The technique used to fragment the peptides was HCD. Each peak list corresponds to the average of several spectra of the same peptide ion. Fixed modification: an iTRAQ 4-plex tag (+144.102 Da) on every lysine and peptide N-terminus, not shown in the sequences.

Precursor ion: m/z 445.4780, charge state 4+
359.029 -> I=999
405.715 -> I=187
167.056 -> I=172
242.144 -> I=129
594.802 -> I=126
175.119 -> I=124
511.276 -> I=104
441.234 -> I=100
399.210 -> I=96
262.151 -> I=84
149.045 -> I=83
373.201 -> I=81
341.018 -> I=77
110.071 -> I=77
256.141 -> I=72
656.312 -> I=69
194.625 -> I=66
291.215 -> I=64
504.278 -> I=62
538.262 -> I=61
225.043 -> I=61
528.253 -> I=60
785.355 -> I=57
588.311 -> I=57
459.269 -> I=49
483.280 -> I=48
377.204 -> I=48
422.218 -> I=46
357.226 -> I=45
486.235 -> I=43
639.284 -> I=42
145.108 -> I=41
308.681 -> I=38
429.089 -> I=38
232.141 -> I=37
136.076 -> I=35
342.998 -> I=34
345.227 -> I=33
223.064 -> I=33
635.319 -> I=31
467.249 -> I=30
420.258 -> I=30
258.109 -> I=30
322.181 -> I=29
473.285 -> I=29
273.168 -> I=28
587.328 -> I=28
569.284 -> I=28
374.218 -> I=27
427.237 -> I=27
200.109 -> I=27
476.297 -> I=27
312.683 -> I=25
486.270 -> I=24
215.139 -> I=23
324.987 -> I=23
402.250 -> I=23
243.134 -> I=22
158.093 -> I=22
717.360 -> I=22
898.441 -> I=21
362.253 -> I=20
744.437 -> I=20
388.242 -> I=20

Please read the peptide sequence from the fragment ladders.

Precursor neutral mass is 1777.883 Da (m/z 445.4780, charge state 4+).

y series, C-terminal residue first, counted from water plus a proton (19.018):
y1 175.119: +156.101 = R
y2 262.151: +87.032 = S
y3 399.210: +137.059 = H
y4 528.253: +129.043 = E
y5 656.312: +128.059 = Q
y6 785.355: +129.043 = E
y7 898.441: +113.086 = L/I
Last y ion to whole peptide (MH+): 880.45 = a gap of unknown composition

b ladder as read from the N-terminus, with a proton (1.007) as the base:
b1 273.168: +272.161 = Q with the terminal +144.10
b2 374.218: +101.050 = T
b3 511.276: +137.058 = H

The complement of y 898.441 lies 370.18 from b 511.276: a gap of unknown composition

These steps get as far as QTH{370.18}LEQEHSR, leaving the gaps open. Each L may be isoleucine.

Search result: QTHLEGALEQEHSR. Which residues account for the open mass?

LEGA weighs 370.185, for the gap of 370.18.
The peptide's calculated mass is 1777.883 Da.

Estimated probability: 99%
Fragment annotation: H immonium (110.071), intact tag (145.108), y1-NH3 (158.093), y1 (175.119), y3++ (200.109), b3++ (256.141), internal EGA (258.109), y2 (262.151), b1 (273.168), b4++ (312.683), b2 (374.218), b5++ (377.204), y3 (399.210), b6++ (405.715), b7++ (441.234), a3 (483.280), b3 (511.276), y4 (528.253), y5-NH3 (639.284), y5 (656.312), y6 (785.355), y7 (898.441)